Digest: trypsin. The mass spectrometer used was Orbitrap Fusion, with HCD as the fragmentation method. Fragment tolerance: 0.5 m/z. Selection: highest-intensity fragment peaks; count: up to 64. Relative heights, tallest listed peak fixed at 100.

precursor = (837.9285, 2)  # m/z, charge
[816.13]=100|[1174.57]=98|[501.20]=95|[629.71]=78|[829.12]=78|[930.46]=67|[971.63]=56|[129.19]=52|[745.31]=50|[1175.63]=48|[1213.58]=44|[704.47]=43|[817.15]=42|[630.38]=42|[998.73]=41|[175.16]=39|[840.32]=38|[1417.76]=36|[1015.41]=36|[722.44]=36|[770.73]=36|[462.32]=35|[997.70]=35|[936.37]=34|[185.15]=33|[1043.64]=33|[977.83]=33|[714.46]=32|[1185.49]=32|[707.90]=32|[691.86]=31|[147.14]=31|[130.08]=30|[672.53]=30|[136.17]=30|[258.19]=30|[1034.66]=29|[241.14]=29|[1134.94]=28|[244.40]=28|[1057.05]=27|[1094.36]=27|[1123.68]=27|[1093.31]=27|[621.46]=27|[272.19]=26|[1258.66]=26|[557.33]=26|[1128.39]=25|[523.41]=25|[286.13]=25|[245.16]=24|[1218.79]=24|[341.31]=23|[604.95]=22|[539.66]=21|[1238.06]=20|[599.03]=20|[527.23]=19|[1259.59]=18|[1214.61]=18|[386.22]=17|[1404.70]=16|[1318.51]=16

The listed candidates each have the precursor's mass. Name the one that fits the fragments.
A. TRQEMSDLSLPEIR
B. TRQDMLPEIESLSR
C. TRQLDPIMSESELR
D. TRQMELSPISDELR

(B)
For the b and y ions, the match counts are 7 for A, 13 for B, 6 for C and 8 for D.

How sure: firm
Fragment matches: {"y1": 175.16, "b2-NH3": 241.14, "b2": 258.19, "b3": 386.22, "y4": 462.32, "b4": 501.20, "y6": 704.47, "b6": 745.31, "p-H2O++": 829.12, "y8": 930.46, "b8": 971.63, "y9": 1043.64, "y10": 1174.57, "y10 M+1": 1175.63, "b10": 1213.58, "b10 M+1": 1214.61, "y12": 1417.76}